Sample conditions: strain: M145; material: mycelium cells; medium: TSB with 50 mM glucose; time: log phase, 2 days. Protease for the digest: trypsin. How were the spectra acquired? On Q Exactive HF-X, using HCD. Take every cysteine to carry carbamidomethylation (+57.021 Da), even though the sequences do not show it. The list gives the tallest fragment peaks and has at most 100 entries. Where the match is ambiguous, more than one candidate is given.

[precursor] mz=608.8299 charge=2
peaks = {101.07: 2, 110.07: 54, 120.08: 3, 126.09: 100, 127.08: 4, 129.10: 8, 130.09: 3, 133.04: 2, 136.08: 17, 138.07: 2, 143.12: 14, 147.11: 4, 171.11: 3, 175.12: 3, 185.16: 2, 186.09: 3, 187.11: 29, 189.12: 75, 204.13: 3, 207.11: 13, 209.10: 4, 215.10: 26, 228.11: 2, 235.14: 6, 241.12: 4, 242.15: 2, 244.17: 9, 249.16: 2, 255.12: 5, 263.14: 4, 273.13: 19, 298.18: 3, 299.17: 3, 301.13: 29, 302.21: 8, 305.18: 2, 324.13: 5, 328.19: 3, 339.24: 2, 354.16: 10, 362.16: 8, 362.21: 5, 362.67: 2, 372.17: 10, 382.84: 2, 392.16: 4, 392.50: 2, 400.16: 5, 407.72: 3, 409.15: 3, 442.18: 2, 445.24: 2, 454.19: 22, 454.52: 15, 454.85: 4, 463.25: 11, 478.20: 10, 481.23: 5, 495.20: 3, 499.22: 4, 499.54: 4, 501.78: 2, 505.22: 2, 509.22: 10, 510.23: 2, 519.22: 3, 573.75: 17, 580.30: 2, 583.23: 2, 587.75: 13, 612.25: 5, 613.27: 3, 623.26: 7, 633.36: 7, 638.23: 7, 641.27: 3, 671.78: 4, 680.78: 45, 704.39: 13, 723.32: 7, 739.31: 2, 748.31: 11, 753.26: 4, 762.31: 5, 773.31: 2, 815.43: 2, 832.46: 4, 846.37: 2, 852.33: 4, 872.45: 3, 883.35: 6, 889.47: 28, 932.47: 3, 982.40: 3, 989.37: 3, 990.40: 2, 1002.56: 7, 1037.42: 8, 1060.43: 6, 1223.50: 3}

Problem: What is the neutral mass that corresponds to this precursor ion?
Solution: That works out to 1215.645 Da: (m/z − 1.00728) × 2.

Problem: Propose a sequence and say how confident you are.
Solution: DVIGQAK[Acetyl]TGTGK
Match confidence: near certain

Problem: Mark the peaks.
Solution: Imm-K(ac)-NH3 at 126.09, a2 at 187.11, y9 at 889.47, b2 at 215.10, Imm-K(ac) at 143.12, y7 at 704.39, y5 at 463.25, y1-H2O at 129.10, y6 at 633.36, y10 at 1002.56, y4 at 362.21, y1 at 147.11, y8 at 832.46, y2 at 204.13, y9-NH3 at 872.45, y1-NH3 at 130.09, b3 at 328.19, y8-H2O++ at 407.72, Imm-Q at 101.07, y9++ at 445.24, y10++ at 501.78, y3 at 305.18, y8-NH3 at 815.43

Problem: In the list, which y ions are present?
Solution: y1, y2, y3, y4, y5, y6, y7, y8, y9 and y10.